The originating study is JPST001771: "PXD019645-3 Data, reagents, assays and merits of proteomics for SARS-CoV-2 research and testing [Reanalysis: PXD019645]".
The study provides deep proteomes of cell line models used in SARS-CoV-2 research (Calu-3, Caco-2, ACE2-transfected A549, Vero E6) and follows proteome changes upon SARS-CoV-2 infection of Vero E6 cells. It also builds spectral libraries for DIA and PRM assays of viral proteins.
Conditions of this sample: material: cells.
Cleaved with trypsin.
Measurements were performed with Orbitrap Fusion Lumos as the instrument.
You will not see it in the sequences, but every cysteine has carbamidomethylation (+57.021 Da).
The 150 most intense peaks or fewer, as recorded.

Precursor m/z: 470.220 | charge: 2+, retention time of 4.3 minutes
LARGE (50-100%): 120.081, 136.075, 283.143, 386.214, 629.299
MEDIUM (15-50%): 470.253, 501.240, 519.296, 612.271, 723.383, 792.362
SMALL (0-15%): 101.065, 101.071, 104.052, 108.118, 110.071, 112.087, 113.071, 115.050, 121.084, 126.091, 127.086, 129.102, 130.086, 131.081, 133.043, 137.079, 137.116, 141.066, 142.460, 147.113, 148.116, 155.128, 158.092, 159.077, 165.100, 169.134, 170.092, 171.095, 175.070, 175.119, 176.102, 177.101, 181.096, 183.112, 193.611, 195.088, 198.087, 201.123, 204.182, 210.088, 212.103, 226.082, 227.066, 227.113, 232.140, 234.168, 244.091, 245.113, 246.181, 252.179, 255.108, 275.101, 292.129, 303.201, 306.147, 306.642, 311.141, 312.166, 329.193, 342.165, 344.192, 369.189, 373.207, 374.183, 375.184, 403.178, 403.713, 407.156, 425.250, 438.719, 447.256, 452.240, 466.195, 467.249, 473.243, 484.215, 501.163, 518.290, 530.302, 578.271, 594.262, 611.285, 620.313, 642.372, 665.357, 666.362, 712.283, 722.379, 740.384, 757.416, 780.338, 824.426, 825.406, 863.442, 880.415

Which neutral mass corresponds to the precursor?
Neutral mass: 938.425 Da; formula: (m/z − 1.00728) × 2.

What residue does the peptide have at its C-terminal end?
Arginine, written R.

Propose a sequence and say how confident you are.
FYQDGPGR, probability 99%

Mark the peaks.
ion	m/z
imm(Q)	101.071
imm(R-NH3)	112.087
imm(F)	120.081
imm(F) 13C	121.084
imm(Y)	136.075
imm(Y) 13C	137.079
y1-NH3	158.092
y1	175.119
y4 2+	193.611
int GPG	212.103
y2	232.140
int QD	244.091
a2	283.143
int YQ	292.129
y6-H2O 2+	306.147
y6-NH3 2+	306.642
b2	311.141
y3-NH3	312.166
y3	329.193
y4-NH3	369.189
y4	386.214
int YQD	407.156
y5-NH3	484.215
y5	501.240
y6-H2O	611.285
y6-NH3	612.271
y6	629.299
y7	792.362

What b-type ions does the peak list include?
b2.

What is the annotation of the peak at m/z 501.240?
At m/z 501.240: y5, corresponding to the last 5 residues (DGPGR), charge 1+.

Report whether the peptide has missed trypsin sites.
No.